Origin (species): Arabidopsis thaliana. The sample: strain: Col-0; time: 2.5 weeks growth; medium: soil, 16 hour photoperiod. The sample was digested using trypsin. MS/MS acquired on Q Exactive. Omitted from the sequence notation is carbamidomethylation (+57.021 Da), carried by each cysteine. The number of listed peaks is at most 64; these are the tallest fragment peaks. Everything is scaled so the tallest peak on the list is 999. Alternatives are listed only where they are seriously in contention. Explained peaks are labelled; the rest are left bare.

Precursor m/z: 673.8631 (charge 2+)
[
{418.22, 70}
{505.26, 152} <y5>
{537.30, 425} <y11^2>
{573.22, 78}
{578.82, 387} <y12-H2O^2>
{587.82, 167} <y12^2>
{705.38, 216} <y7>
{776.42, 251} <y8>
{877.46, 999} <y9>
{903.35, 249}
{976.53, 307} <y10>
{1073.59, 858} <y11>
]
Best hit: ATTPVTASISVGDK
How sure: 99%
Competing matches: none in contention
Chemical formula: C57H99N15O22; Error: +2.0 ppm; Cleavages seen: 7 of 13; Precursor neutral mass: 1345.712 Da; Termini: one end was not made by the enzyme; Order not fixed by the main ion series: A1-T2, S8-I9, S10-K14